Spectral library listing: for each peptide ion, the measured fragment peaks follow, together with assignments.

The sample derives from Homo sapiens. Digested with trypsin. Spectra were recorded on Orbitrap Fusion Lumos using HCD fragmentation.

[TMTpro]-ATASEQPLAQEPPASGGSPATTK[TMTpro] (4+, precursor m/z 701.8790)
(141.102,97) internal PA-CO
(149.490,65)
(149.500,63)
(149.505,71)
(149.510,61)
(149.515,128)
(149.520,117)
(149.525,214)
(149.530,210)
(149.535,239)
(149.540,565)
(149.546,553)
(149.551,233)
(149.556,226)
(149.561,218)
(149.566,125)
(149.571,136)
(149.576,68)
(149.581,79)
(149.586,66)
(149.591,61)
(149.596,70)
(169.097,83) internal PA
(178.406,210)
(178.412,66)
(183.149,127) internal PL-CO
(211.144,82) internal PL
(240.098,57) internal EQ-H2O
(258.108,62) internal EQ
(266.150,97) internal PPA
(282.181,93) internal PLA
(309.183,69)
(353.182,68) internal PPAS
(373.704,144)
(376.252,67) b1
(402.251,109) y5-H2O++
(410.240,95) internal QPLA
(411.257,199) y5++
(446.739,59)
(451.321,290) y1
(477.300,56) b2
(495.265,137)
(526.262,55)
(536.246,119)
(539.282,116) internal PLAQE
(548.337,225) b3
(552.368,324) y2
(554.257,209)
(617.358,89) b4-H2O
(635.369,191) b4
(653.416,360) y3
(669.873,59)
(678.876,171) y12-H2O++
(687.881,543) y12++
(724.453,118) y4
(764.411,241) b5
(781.438,66)
(821.505,325) y5
(864.475,84) a6
(891.465,55)
(892.469,999) b6
(1102.605,122) b8
(1173.643,114) b9
(1430.743,130) b11
Confidence in the match: 99%

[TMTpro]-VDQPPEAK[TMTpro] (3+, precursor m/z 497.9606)
(178.404,51)
(178.411,140)
(188.648,31)
(195.113,69) internal PP
(199.108,57) internal PE-CO
(227.102,88) internal PE
(230.170,58)
(232.177,17)
(233.180,28)
(244.093,25) internal DQ
(260.159,20)
(296.160,26)
(298.140,27) internal PEA
(305.214,80) tag ion
(315.675,32)
(324.155,76) internal PPE
(324.188,18)
(341.198,26)
(350.203,18)
(365.725,41) y4-H2O++
(372.715,12)
(374.730,267) y4++
(376.288,64) a1
(388.288,26)
(395.192,14) internal PPEA
(404.283,200) b1
(421.310,22)
(423.256,387) y5++
(447.325,12)
(451.320,257) y1
(477.300,14)
(518.308,20)
(519.310,759) b2
(521.355,14)
(522.357,440) y2
(536.337,271)
(619.374,194) a3
(629.357,24) b3-H2O
(630.342,170) b3-NH3
(633.389,99) y3-H2O
(646.366,30)
(647.368,999) b3
(651.400,254) y3
(665.412,13)
(665.906,36)
(666.404,44)
(668.410,21)
(668.912,35)
(684.369,15)
(685.369,22)
(688.379,13)
(689.383,14)
(690.387,18)
(691.387,19)
(712.431,55)
(730.442,21) y4-H2O
(747.449,15)
(748.452,546) y4
(845.504,33) y5
(1169.663,21)
(1171.659,21)
(1173.663,13)
(1179.689,14)
(1181.694,18)
Confidence in the match: 99%

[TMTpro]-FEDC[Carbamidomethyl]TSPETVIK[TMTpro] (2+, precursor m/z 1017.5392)
(113.059,17)
(178.400,16)
(178.403,24)
(178.409,999)
(230.170,94)
(232.177,23)
(233.180,24)
(305.214,57) tag ion
(310.139,40)
(388.288,22)
(424.288,37) a1
(427.218,22) internal PETV
(451.320,359) y1
(452.283,109) b1
(564.404,218) y2
(581.326,84) b2
(663.473,86) y3
(696.353,201) b3
(764.520,89) y4
(822.911,15)
(823.414,32)
(828.389,27) a4
(855.382,24)
(856.383,63) b4
(893.560,16) y5
(929.101,15)
(929.434,32) a5
(957.431,122) b5
(985.512,62)
(990.615,283) y6
(995.525,16)
(1000.439,22)
(1008.534,88) p-H2O++
(1026.452,68) b6-H2O
(1044.462,318) b6
(1077.647,91) y7
(1178.694,46) y8
(1242.563,17) a8
(1270.557,93) b8
(1327.575,15)
(1338.726,86) y9
(1343.611,14) a9
(1353.595,62) b9-H2O
(1371.605,92) b9
(1426.643,17)
(1442.678,15) a10
(1452.662,55) b10-H2O
(1453.645,15)
(1453.752,33) y10
(1470.674,133) b10
(1582.797,48) y11
(1583.760,136) b11
(1729.860,31)
(1804.905,34)
(1820.930,27)
(1855.921,21)
(1858.933,15)
(1859.935,22)
(1871.939,38)
(1872.935,115)
(1873.934,181)
(1876.943,91)
(1877.949,114)
(1878.951,175)
Confidence in the match: 99%

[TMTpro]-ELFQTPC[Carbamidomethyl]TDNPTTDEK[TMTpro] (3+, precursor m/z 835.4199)
(120.081,122) Imm-F
(149.489,58)
(149.494,69)
(149.499,56)
(149.504,85)
(149.508,56)
(149.513,124)
(149.518,128)
(149.523,194)
(149.529,254)
(149.533,196)
(149.539,521)
(149.544,661)
(149.550,344)
(149.555,216)
(149.560,266)
(149.565,148)
(149.570,149)
(149.575,90)
(149.579,72)
(149.585,80)
(149.589,56)
(149.594,82)
(149.604,57)
(171.113,85) internal TP-CO
(178.407,346)
(199.107,77) internal TP
(230.096,96) internal PC[Carbamidomethyl]-CO
(230.170,76)
(258.091,173) internal PC[Carbamidomethyl]
(268.129,57)
(305.214,87) tag ion
(359.138,76) internal TPC[Carbamidomethyl]
(434.257,256) b1
(451.320,352) y1
(462.261,57)
(474.165,279) internal PC[Carbamidomethyl]TD
(497.772,240) y6++
(547.341,474) b2
(562.352,122) y2-H2O
(580.363,419) y2
(588.208,175) internal PC[Carbamidomethyl]TDN
(666.415,85) a3
(694.409,533) b3
(695.390,330) y3
(711.436,62)
(791.373,74) y11++
(794.473,103) a4
(796.437,475) y4
(822.468,732) b4
(879.484,100)
(879.531,61)
(895.520,135) a5
(897.484,242) y5
(905.504,234) b5-H2O
(907.469,70)
(923.515,999) b5
(976.527,116) y6-H2O
(994.537,655) y6
(1108.580,79) y7
(1180.598,68) b7
(1223.607,61) y8
(1396.673,110) b9
(1510.713,137) b10
Confidence in the match: 99%